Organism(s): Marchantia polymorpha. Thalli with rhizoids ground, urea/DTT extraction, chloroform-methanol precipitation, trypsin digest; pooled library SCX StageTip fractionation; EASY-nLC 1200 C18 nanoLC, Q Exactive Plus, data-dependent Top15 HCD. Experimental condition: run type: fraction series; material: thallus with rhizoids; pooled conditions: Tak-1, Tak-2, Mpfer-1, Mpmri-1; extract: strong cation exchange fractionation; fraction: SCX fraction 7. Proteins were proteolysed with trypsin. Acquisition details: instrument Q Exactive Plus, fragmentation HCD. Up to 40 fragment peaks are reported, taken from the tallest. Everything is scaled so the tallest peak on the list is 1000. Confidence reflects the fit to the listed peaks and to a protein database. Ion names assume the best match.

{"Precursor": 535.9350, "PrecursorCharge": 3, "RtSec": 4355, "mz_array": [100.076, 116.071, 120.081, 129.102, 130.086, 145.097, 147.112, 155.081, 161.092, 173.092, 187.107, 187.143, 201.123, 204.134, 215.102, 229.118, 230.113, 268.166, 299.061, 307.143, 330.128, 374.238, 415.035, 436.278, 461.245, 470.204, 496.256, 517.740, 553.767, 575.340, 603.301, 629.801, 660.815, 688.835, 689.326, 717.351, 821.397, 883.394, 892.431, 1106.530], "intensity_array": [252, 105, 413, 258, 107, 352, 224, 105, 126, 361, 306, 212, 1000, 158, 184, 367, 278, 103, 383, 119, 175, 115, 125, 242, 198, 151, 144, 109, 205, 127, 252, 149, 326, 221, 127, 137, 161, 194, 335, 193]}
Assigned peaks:
- 173.092: b2
- 145.097: a2
- 892.431: y7
- 660.815: y11++
- 129.102: y1-H2O
- 603.301: y10++
- 147.112: y1
- 553.767: y9++
- 1106.530: y9
- 330.128: internal-DVD
- 821.397: y6
- 470.204: y3
- 496.256: y8++
- 717.351: y12++
- 307.143: y2
- 130.086: y1-NH3
- 155.081: b2-H2O
- 268.166: b3-H2O
Peptide: ATLDVDVATHIYC[Carbamidomethyl]K
Estimated confidence: 99%
Mods: carbamidomethylation on C13 | Elemental formula: C70H112N18O23S | Theoretical neutral mass: 1604.7868 Da | Explained intensity: 41% | Cleavages seen: 10 of 13 | Neutral mass: 1604.783 Da | Order not shown by the fragments: A1-T2, T9-I11